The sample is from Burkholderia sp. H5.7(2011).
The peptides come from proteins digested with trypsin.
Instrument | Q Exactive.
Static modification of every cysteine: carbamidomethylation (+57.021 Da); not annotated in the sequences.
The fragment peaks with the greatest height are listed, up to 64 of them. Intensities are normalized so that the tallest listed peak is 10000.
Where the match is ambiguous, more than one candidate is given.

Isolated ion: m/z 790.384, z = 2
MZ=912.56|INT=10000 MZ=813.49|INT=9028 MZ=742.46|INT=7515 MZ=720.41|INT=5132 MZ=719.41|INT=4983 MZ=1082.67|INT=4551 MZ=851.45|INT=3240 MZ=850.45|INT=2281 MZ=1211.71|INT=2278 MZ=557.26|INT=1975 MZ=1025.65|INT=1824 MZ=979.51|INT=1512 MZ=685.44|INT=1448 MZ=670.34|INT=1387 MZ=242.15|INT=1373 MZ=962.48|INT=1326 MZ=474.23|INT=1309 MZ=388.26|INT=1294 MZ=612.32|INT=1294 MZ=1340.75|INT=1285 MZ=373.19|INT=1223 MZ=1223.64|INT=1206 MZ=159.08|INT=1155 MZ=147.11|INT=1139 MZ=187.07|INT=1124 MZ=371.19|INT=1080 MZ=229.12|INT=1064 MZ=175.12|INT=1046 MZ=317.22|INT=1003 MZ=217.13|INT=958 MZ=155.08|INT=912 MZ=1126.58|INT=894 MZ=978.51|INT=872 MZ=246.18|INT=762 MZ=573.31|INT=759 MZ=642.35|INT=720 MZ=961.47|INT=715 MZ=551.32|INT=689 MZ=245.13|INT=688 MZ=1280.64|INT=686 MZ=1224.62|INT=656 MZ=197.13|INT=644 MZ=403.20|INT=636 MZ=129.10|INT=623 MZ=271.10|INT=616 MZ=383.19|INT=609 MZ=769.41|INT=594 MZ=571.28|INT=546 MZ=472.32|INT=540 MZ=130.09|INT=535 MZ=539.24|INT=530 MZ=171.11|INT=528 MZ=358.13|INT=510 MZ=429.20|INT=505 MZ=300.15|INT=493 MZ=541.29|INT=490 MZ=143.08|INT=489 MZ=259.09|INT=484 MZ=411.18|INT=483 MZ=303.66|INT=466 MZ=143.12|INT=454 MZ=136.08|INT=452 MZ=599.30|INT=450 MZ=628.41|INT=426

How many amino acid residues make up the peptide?
Length: 15 residues.

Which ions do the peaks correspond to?
y(1)+ at 147.11 | y(2)+ at 246.18 | y(3)+ at 317.22 | y(4)+ at 388.26 | y(5)+ at 551.32 | y(7)+ at 719.41 | y(8)+ at 850.45 | y(9)+ at 978.51 | b(2)+ at 187.07 | b(4)+ at 358.13 | y(1)-H2O+ at 129.10 | y(1)-NH3+ at 130.09 | y(9)-NH3+ at 961.47 | a(2)+ at 159.08 | imm(Y) at 136.08

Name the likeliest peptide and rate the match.
#1 DANGPFQMPAYAAVK, 0.99

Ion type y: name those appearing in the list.
y1, y2, y3, y4, y5, y7, y8 and y9.

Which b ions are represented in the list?
b2 and b4.

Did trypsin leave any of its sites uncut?
There are none.